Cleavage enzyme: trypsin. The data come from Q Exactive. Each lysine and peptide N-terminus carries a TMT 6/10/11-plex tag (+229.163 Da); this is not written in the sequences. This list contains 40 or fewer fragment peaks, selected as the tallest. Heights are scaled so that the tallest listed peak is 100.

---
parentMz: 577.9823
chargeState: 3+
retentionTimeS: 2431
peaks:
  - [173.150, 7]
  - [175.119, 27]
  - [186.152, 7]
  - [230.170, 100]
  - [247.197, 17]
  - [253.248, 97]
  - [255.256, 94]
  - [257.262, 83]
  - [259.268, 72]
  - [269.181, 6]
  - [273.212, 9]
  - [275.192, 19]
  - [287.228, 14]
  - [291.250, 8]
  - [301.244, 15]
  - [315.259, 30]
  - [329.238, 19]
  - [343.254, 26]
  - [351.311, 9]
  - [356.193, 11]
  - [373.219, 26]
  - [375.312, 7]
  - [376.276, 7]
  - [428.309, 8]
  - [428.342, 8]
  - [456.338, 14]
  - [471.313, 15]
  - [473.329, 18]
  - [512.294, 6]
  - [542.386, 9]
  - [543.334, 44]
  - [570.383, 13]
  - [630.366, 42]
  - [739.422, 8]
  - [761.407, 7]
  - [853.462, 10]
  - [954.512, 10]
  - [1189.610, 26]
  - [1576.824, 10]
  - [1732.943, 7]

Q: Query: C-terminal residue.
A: Arginine, symbol R.

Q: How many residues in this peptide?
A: The peptide has 13 residues.

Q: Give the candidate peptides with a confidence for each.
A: VVDSMTNNLRPTR 0.99

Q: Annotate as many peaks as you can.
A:
230.170,intact tag
543.334,b(3)
630.366,b(4)
175.119,y(1)
1189.610,y(10)
373.219,y(3)
329.238,b(1)
301.244,a(1)
356.193,y(3)-NH3
853.462,y(7)-NH3
954.512,y(8)-NH3
428.309,b(2)
739.422,y(6)-NH3
761.407,b(5)
512.294,y(4)-NH3

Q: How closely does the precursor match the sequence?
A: The calculated m/z equals 577.9840; accordingly, the error equals -2.9 ppm.

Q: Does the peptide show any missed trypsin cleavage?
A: No.